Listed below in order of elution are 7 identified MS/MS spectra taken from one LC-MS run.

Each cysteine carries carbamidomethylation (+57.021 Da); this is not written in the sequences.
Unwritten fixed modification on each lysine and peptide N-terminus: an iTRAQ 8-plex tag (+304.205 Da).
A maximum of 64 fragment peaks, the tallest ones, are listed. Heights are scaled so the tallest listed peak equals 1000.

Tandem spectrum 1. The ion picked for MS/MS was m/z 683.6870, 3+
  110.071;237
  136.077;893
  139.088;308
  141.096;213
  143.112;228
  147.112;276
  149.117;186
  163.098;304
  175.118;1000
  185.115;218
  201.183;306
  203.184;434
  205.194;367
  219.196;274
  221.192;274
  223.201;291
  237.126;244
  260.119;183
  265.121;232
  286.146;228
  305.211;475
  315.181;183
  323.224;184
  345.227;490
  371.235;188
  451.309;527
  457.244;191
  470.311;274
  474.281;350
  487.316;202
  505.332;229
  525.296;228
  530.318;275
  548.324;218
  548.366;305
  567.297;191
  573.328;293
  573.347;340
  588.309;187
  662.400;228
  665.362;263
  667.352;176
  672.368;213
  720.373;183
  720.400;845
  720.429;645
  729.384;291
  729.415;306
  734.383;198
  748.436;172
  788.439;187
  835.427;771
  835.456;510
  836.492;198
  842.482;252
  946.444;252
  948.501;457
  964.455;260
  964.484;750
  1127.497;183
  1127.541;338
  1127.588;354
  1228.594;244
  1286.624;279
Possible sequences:
1) YGFGLMQPEHDVPVR	0.99
Monoisotopic mass: 2048.0456 Da
Precursor error: -3.2 ppm
Bonds covered: 8 of 14
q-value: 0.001
Source protein: Prostacyclin synthase (PTGIS, A0ABI7XUX0)
Observed mass: 2048.039 Da
Peaks accounted for:
  110.071;237 [imm H]
  136.077;893 [imm Y]
  139.088;308 [?]
  141.096;213 [?]
  143.112;228 [?]
  147.112;276 [?]
  149.117;186 [?]
  163.098;304 [?]
  175.118;1000 [y(1)+]
  185.115;218 [?]
  201.183;306 [?]
  203.184;434 [?]
  205.194;367 [?]
  219.196;274 [?]
  221.192;274 [?]
  223.201;291 [?]
  237.126;244 [?]
  260.119;183 [?]
  265.121;232 [?]
  286.146;228 [?]
  305.211;475 [tag ion]
  315.181;183 [?]
  323.224;184 [?]
  345.227;490 [?]
  371.235;188 [y(3)+]
  451.309;527 [?]
  457.244;191 [?]
  470.311;274 [y(4)+]
  474.281;350 [?]
  487.316;202 [?]
  505.332;229 [?]
  525.296;228 [b(2)+]
  530.318;275 [?]
  548.324;218 [?]
  548.366;305 [?]
  567.297;191 [?]
  573.328;293 [?]
  573.347;340 [?]
  588.309;187 [?]
  662.400;228 [?]
  665.362;263 [?]
  667.352;176 [?]
  672.368;213 [b(3)+]
  720.373;183 [?]
  720.400;845 [?]
  720.429;645 [?]
  729.384;291 [b(4)+]
  729.415;306 [?]
  734.383;198 [?]
  748.436;172 [?]
  788.439;187 [?]
  835.427;771 [?]
  835.456;510 [?]
  836.492;198 [?]
  842.482;252 [b(5)+]
  946.444;252 [?]
  948.501;457 [y(8)+]
  964.455;260 [?]
  964.484;750 [?]
  1127.497;183 [?]
  1127.541;338 [?]
  1127.588;354 [?]
  1228.594;244 [?]
  1286.624;279 [?]

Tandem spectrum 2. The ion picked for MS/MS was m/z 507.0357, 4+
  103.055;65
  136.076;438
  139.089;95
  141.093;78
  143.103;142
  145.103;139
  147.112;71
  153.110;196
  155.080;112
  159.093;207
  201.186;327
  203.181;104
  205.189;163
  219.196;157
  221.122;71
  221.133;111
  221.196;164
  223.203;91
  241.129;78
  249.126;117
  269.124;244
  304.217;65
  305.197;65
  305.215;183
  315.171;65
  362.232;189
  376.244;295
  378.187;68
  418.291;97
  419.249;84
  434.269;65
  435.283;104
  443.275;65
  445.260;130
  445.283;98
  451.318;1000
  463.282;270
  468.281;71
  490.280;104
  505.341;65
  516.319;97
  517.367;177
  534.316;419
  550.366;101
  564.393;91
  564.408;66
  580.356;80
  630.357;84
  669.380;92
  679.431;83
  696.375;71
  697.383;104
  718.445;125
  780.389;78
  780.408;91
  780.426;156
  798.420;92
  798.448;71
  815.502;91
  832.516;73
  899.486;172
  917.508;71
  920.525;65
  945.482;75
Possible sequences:
1) GTAYTFFTPGNLK	0.99
Monoisotopic mass: 2024.1192 Da
Precursor error: -2.7 ppm
Bonds covered: 9 of 12
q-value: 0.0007
Source protein: RNA helicase (DDX17, A0ABI7YED6)
Observed mass: 2024.114 Da
Peaks accounted for:
  103.055;65 [?]
  136.076;438 [imm Y]
  139.089;95 [?]
  141.093;78 [?]
  143.103;142 [?]
  145.103;139 [?]
  147.112;71 [?]
  153.110;196 [?]
  155.080;112 [?]
  159.093;207 [?]
  201.186;327 [?]
  203.181;104 [?]
  205.189;163 [?]
  219.196;157 [?]
  221.122;71 [?]
  221.133;111 [?]
  221.196;164 [?]
  223.203;91 [?]
  241.129;78 [?]
  249.126;117 [?]
  269.124;244 [internal-PGN]
  304.217;65 [?]
  305.197;65 [?]
  305.215;183 [?]
  315.171;65 [?]
  362.232;189 [b(1)+]
  376.244;295 [?]
  378.187;68 [?]
  418.291;97 [?]
  419.249;84 [?]
  434.269;65 [?]
  435.283;104 [a(2)+]
  443.275;65 [?]
  445.260;130 [?]
  445.283;98 [?]
  451.318;1000 [y(1)+]
  463.282;270 [b(2)+]
  468.281;71 [?]
  490.280;104 [?]
  505.341;65 [?]
  516.319;97 [b(3)-H2O+]
  517.367;177 [?]
  534.316;419 [b(3)+]
  550.366;101 [?]
  564.393;91 [?]
  564.408;66 [y(2)+]
  580.356;80 [?]
  630.357;84 [?]
  669.380;92 [a(4)+]
  679.431;83 [?]
  696.375;71 [?]
  697.383;104 [b(4)+]
  718.445;125 [y(4)-NH3+]
  780.389;78 [?]
  780.408;91 [?]
  780.426;156 [b(5)-H2O+]
  798.420;92 [b(5)+]
  798.448;71 [?]
  815.502;91 [y(5)-NH3+]
  832.516;73 [y(5)+]
  899.486;172 [?]
  917.508;71 [?]
  920.525;65 [?]
  945.482;75 [b(6)+]

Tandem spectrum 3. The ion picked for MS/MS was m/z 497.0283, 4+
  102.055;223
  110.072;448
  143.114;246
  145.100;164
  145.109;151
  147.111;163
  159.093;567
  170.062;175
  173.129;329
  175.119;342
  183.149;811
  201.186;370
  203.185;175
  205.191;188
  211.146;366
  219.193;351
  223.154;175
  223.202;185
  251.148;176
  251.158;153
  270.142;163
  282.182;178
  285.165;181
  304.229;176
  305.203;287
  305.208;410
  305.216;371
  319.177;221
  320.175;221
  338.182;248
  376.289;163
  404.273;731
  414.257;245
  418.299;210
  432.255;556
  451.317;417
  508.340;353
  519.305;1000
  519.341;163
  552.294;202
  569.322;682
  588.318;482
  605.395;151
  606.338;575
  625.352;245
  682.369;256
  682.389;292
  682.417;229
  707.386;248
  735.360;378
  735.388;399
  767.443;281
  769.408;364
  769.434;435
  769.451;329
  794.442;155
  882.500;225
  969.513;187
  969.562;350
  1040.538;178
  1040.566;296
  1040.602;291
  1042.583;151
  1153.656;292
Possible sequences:
1) VDSEPLASLSLHLGSR	0.99
Monoisotopic mass: 1984.0896 Da
Precursor error: -2.8 ppm
Bonds covered: 14 of 15
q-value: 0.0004
Source protein: Sialic acid binding Ig like lectin 1 (SIGLEC1, A0ABI7YHE5)
Observed mass: 1984.084 Da
Peaks accounted for:
  102.055;223 [imm E]
  110.072;448 [imm H]
  143.114;246 [?]
  145.100;164 [?]
  145.109;151 [?]
  147.111;163 [?]
  159.093;567 [?]
  170.062;175 [?]
  173.129;329 [?]
  175.119;342 [y(1)+]
  183.149;811 [?]
  201.186;370 [?]
  203.185;175 [?]
  205.191;188 [?]
  211.146;366 [?]
  219.193;351 [?]
  223.154;175 [?]
  223.202;185 [?]
  251.148;176 [?]
  251.158;153 [?]
  270.142;163 [?]
  282.182;178 [internal-PLA]
  285.165;181 [y(5)++]
  304.229;176 [?]
  305.203;287 [?]
  305.208;410 [?]
  305.216;371 [?]
  319.177;221 [y(3)+]
  320.175;221 [?]
  338.182;248 [internal-SLH]
  376.289;163 [a(1)+]
  404.273;731 [b(1)+]
  414.257;245 [?]
  418.299;210 [?]
  432.255;556 [y(4)+]
  451.317;417 [?]
  508.340;353 [?]
  519.305;1000 [b(2)+]
  519.341;163 [?]
  552.294;202 [y(5)-NH3+]
  569.322;682 [y(5)+]
  588.318;482 [b(3)-H2O+]
  605.395;151 [?]
  606.338;575 [b(3)+]
  625.352;245 [?]
  682.369;256 [?]
  682.389;292 [y(6)+]
  682.417;229 [?]
  707.386;248 [a(4)+]
  735.360;378 [?]
  735.388;399 [b(4)+]
  767.443;281 [?]
  769.408;364 [?]
  769.434;435 [y(7)+]
  769.451;329 [?]
  794.442;155 [?]
  882.500;225 [y(8)+]
  969.513;187 [?]
  969.562;350 [y(9)+]
  1040.538;178 [?]
  1040.566;296 [?]
  1040.602;291 [y(10)+]
  1042.583;151 [?]
  1153.656;292 [y(11)+]

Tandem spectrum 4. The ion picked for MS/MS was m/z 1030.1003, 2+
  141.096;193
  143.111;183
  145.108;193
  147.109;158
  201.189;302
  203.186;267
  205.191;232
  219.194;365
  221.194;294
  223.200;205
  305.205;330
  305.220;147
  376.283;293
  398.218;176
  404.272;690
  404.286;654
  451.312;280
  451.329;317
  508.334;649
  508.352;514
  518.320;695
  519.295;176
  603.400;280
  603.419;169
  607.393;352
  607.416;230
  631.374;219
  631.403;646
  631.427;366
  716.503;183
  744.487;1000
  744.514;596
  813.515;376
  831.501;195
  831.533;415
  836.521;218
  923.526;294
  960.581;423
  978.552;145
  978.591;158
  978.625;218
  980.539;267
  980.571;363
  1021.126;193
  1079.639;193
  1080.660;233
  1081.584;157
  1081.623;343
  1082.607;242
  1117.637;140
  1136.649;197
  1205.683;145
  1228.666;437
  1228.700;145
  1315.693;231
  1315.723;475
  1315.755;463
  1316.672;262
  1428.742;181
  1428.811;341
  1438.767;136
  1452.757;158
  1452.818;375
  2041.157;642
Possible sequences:
1) VNLLSFTGSTQVGK	0.99
Monoisotopic mass: 2058.1935 Da
Precursor error: -3.6 ppm
Bonds covered: 12 of 13
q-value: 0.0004
Source protein: aldehyde dehydrogenase (NAD(+)) (ALDH7A1, A0ABI7ZYH5)
Observed mass: 2058.186 Da
Peaks accounted for:
  141.096;193 [?]
  143.111;183 [?]
  145.108;193 [?]
  147.109;158 [?]
  201.189;302 [?]
  203.186;267 [?]
  205.191;232 [?]
  219.194;365 [?]
  221.194;294 [?]
  223.200;205 [?]
  305.205;330 [?]
  305.220;147 [?]
  376.283;293 [a(1)+]
  398.218;176 [?]
  404.272;690 [?]
  404.286;654 [b(1)+]
  451.312;280 [y(1)+]
  451.329;317 [?]
  508.334;649 [y(2)+]
  508.352;514 [?]
  518.320;695 [b(2)+]
  519.295;176 [?]
  603.400;280 [?]
  603.419;169 [a(3)+]
  607.393;352 [?]
  607.416;230 [y(3)+]
  631.374;219 [?]
  631.403;646 [b(3)+]
  631.427;366 [?]
  716.503;183 [a(4)+]
  744.487;1000 [b(4)+]
  744.514;596 [?]
  813.515;376 [b(5)-H2O+]
  831.501;195 [?]
  831.533;415 [b(5)+]
  836.521;218 [y(5)+]
  923.526;294 [?]
  960.581;423 [b(6)-H2O+]
  978.552;145 [?]
  978.591;158 [b(6)+]
  978.625;218 [?]
  980.539;267 [?]
  980.571;363 [y(7)+]
  1021.126;193 [?]
  1079.639;193 [b(7)+]
  1080.660;233 [?]
  1081.584;157 [?]
  1081.623;343 [y(8)+]
  1082.607;242 [?]
  1117.637;140 [?]
  1136.649;197 [b(8)+]
  1205.683;145 [b(9)-H2O+]
  1228.666;437 [?]
  1228.700;145 [y(9)+]
  1315.693;231 [?]
  1315.723;475 [y(10)+]
  1315.755;463 [?]
  1316.672;262 [?]
  1428.742;181 [?]
  1428.811;341 [y(11)+]
  1438.767;136 [?]
  1452.757;158 [?]
  1452.818;375 [b(11)+]
  2041.157;642 [?]

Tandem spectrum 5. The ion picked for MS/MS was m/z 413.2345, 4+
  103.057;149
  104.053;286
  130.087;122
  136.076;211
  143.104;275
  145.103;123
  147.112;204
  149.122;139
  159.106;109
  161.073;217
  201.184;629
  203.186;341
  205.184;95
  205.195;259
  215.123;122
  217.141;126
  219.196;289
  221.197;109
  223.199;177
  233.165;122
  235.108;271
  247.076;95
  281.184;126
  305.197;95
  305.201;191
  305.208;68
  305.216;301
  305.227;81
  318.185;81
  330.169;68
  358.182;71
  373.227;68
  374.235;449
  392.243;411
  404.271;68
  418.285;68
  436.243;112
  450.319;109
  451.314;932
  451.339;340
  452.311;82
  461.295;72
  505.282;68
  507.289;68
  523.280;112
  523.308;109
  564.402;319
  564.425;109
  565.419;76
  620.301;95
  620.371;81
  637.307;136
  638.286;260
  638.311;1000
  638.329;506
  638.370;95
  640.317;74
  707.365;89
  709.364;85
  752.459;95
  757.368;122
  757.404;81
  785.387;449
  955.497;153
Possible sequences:
1) SMDFIGMIK	0.99
Monoisotopic mass: 1648.9142 Da
Precursor error: -3.2 ppm
Bonds covered: 8 of 8
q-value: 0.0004
Source protein: VPS35 endosomal protein-sorting factor-like (VPS35L, A0ABI7ZDQ0)
Observed mass: 1648.909 Da
Peaks accounted for:
  103.057;149 [?]
  104.053;286 [imm M]
  130.087;122 [?]
  136.076;211 [?]
  143.104;275 [?]
  145.103;123 [?]
  147.112;204 [?]
  149.122;139 [?]
  159.106;109 [?]
  161.073;217 [?]
  201.184;629 [?]
  203.186;341 [?]
  205.184;95 [?]
  205.195;259 [?]
  215.123;122 [?]
  217.141;126 [?]
  219.196;289 [?]
  221.197;109 [?]
  223.199;177 [?]
  233.165;122 [?]
  235.108;271 [?]
  247.076;95 [?]
  281.184;126 [?]
  305.197;95 [?]
  305.201;191 [?]
  305.208;68 [?]
  305.216;301 [?]
  305.227;81 [?]
  318.185;81 [?]
  330.169;68 [?]
  358.182;71 [?]
  373.227;68 [?]
  374.235;449 [?]
  392.243;411 [b(1)+]
  404.271;68 [?]
  418.285;68 [?]
  436.243;112 [?]
  450.319;109 [?]
  451.314;932 [y(1)+]
  451.339;340 [?]
  452.311;82 [?]
  461.295;72 [?]
  505.282;68 [b(2)-H2O+]
  507.289;68 [?]
  523.280;112 [b(2)+]
  523.308;109 [?]
  564.402;319 [y(2)+]
  564.425;109 [?]
  565.419;76 [?]
  620.301;95 [b(3)-H2O+]
  620.371;81 [?]
  637.307;136 [?]
  638.286;260 [?]
  638.311;1000 [b(3)+]
  638.329;506 [?]
  638.370;95 [?]
  640.317;74 [?]
  707.365;89 [?]
  709.364;85 [?]
  752.459;95 [y(4)+]
  757.368;122 [?]
  757.404;81 [?]
  785.387;449 [b(4)+]
  955.497;153 [b(6)+]

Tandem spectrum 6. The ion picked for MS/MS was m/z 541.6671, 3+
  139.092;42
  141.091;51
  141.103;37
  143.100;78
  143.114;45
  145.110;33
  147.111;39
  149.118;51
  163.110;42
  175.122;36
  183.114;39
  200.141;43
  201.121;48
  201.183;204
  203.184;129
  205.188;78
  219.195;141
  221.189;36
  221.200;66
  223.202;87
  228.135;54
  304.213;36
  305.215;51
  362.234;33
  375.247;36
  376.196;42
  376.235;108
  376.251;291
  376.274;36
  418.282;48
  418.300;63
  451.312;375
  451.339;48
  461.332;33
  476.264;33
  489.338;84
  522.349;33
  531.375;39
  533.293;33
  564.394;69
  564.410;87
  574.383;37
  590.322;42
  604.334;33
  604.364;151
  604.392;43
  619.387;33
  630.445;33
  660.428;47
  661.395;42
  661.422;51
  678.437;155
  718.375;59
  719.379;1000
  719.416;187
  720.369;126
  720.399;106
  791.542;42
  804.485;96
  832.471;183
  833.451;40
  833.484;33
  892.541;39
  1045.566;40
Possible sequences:
1) ALDDILNLK	0.99
Monoisotopic mass: 1621.9864 Da
Precursor error: -4.3 ppm
Bonds covered: 8 of 8
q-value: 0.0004
Observed mass: 1621.979 Da
Peaks accounted for:
  139.092;42 [?]
  141.091;51 [?]
  141.103;37 [?]
  143.100;78 [?]
  143.114;45 [?]
  145.110;33 [?]
  147.111;39 [?]
  149.118;51 [?]
  163.110;42 [?]
  175.122;36 [?]
  183.114;39 [?]
  200.141;43 [internal-LN-CO]
  201.121;48 [?]
  201.183;204 [?]
  203.184;129 [?]
  205.188;78 [?]
  219.195;141 [?]
  221.189;36 [?]
  221.200;66 [?]
  223.202;87 [?]
  228.135;54 [internal-LN]
  304.213;36 [?]
  305.215;51 [tag ion]
  362.234;33 [?]
  375.247;36 [?]
  376.196;42 [?]
  376.235;108 [?]
  376.251;291 [b(1)+]
  376.274;36 [?]
  418.282;48 [?]
  418.300;63 [?]
  451.312;375 [y(1)+]
  451.339;48 [?]
  461.332;33 [a(2)+]
  476.264;33 [?]
  489.338;84 [b(2)+]
  522.349;33 [?]
  531.375;39 [?]
  533.293;33 [?]
  564.394;69 [?]
  564.410;87 [y(2)+]
  574.383;37 [?]
  590.322;42 [?]
  604.334;33 [?]
  604.364;151 [b(3)+]
  604.392;43 [?]
  619.387;33 [?]
  630.445;33 [?]
  660.428;47 [?]
  661.395;42 [?]
  661.422;51 [y(3)-NH3+]
  678.437;155 [y(3)+]
  718.375;59 [?]
  719.379;1000 [b(4)+]
  719.416;187 [?]
  720.369;126 [?]
  720.399;106 [?]
  791.542;42 [y(4)+]
  804.485;96 [?]
  832.471;183 [b(5)+]
  833.451;40 [?]
  833.484;33 [?]
  892.541;39 [?]
  1045.566;40 [?]

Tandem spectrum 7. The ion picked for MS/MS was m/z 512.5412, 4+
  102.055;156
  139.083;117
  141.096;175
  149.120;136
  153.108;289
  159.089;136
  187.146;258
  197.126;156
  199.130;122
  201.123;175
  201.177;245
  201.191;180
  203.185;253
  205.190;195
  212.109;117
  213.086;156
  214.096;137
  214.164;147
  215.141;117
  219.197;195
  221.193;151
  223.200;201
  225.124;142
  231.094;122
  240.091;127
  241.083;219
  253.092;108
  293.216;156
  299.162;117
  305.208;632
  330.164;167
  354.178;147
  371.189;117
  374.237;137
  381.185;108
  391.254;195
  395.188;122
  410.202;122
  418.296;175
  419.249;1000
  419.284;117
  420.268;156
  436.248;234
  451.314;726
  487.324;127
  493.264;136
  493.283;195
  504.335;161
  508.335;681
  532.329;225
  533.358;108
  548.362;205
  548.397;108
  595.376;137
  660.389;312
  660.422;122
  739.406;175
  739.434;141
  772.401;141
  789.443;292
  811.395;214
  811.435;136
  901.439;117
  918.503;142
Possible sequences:
1) MGFGNLVTLDFPK	0.90
Monoisotopic mass: 2046.1433 Da
Precursor error: -3.7 ppm
Bonds covered: 5 of 12
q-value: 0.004
Source protein: Serine/threonine-protein kinase TAO3 (TAOK3, A0ABI7Z9D4)
Observed mass: 2046.136 Da
Peaks accounted for:
  102.055;156 [?]
  139.083;117 [?]
  141.096;175 [?]
  149.120;136 [?]
  153.108;289 [?]
  159.089;136 [?]
  187.146;258 [?]
  197.126;156 [?]
  199.130;122 [?]
  201.123;175 [?]
  201.177;245 [?]
  201.191;180 [?]
  203.185;253 [?]
  205.190;195 [?]
  212.109;117 [?]
  213.086;156 [?]
  214.096;137 [?]
  214.164;147 [?]
  215.141;117 [?]
  219.197;195 [?]
  221.193;151 [?]
  223.200;201 [?]
  225.124;142 [?]
  231.094;122 [?]
  240.091;127 [?]
  241.083;219 [?]
  253.092;108 [?]
  293.216;156 [?]
  299.162;117 [?]
  305.208;632 [tag ion]
  330.164;167 [?]
  354.178;147 [?]
  371.189;117 [?]
  374.237;137 [?]
  381.185;108 [?]
  391.254;195 [?]
  395.188;122 [?]
  410.202;122 [?]
  418.296;175 [?]
  419.249;1000 [?]
  419.284;117 [?]
  420.268;156 [?]
  436.248;234 [b(1)+]
  451.314;726 [y(1)+]
  487.324;127 [?]
  493.264;136 [b(2)+]
  493.283;195 [?]
  504.335;161 [?]
  508.335;681 [?]
  532.329;225 [?]
  533.358;108 [?]
  548.362;205 [y(2)+]
  548.397;108 [?]
  595.376;137 [?]
  660.389;312 [?]
  660.422;122 [?]
  739.406;175 [?]
  739.434;141 [?]
  772.401;141 [?]
  789.443;292 [?]
  811.395;214 [b(5)+]
  811.435;136 [?]
  901.439;117 [?]
  918.503;142 [?]

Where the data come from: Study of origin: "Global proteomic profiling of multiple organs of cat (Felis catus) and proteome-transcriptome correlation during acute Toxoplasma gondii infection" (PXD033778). The sample under study is from Felis catus. Conditions of this sample: time: 7 days post-infection. Protease: trypsin. Analysis was carried out on TripleTOF 5600.